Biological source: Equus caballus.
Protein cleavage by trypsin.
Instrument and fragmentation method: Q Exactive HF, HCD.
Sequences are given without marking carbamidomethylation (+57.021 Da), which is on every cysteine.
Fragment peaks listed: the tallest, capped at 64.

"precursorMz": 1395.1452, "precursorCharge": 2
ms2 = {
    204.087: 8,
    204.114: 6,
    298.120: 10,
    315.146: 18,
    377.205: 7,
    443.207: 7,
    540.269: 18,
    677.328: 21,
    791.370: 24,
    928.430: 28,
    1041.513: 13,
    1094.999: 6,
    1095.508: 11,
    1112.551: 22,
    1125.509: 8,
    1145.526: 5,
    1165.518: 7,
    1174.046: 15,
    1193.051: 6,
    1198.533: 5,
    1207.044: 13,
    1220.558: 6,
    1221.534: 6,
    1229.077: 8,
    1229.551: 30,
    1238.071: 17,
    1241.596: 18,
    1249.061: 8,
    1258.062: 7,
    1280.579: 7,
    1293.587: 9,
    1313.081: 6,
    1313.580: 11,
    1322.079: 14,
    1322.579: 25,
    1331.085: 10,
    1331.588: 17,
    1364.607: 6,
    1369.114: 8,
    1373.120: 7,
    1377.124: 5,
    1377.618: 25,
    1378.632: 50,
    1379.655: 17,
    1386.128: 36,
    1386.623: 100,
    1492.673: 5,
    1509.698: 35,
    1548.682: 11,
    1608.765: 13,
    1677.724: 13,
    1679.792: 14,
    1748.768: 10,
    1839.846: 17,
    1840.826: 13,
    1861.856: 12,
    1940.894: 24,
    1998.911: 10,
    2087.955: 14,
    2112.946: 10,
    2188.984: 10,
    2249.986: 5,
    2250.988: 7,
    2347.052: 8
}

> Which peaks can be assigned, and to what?
377.205 = y_3; 540.269 = y_4; 677.328 = y_5; 791.370 = y_6; 928.430 = y_7; 1041.513 = y_8; 1112.551 = y_9; 1241.596 = y_10; 1509.698 = y_12; 1608.765 = y_13; 1679.792 = y_14; 1839.846 = y_15; 1940.894 = y_16; 2087.955 = y_17; 2188.984 = y_18; 1094.999 = y_18++; 1145.526 = y_19++; 2347.052 = y_20; 1174.046 = y_20++; 1238.071 = y_21++; 315.146 = b_2; 443.207 = b_3; 1280.579 = b_11; 1548.682 = b_13; 1677.724 = b_14; 1748.768 = b_15; 1861.856 = b_16; 1998.911 = b_17; 2112.946 = b_18; 2249.986 = b_19; 1125.509 = b_19++; 1207.044 = b_20++; 1322.079 = b_22++; 1492.673 = y_12-NH3; 1165.518 = y_20-NH3++; 1229.077 = y_21-H2O++; 1229.551 = y_21-NH3++; 1293.587 = y_22-NH3++; 298.120 = b_2-NH3; 1198.533 = b_20-NH3++; 1249.061 = b_21-NH3++; 1313.081 = b_22-H2O++; 1313.580 = b_22-NH3++; 1386.128 = prec-H2O++; 1386.623 = prec-NH3++; 1095.508 = y_18++ isotope; 1322.579 = b_22++ isotope; 2250.988 = b_19 isotope

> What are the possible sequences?
WQQGTTFTCAVMHEALHNHYTEK
Match confidence: near certain

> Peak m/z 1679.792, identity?
The ion y_14 gives the peak at m/z 1679.792; it corresponds to the last 14 residues (AVMHEALHNHYTEK), charge 1+.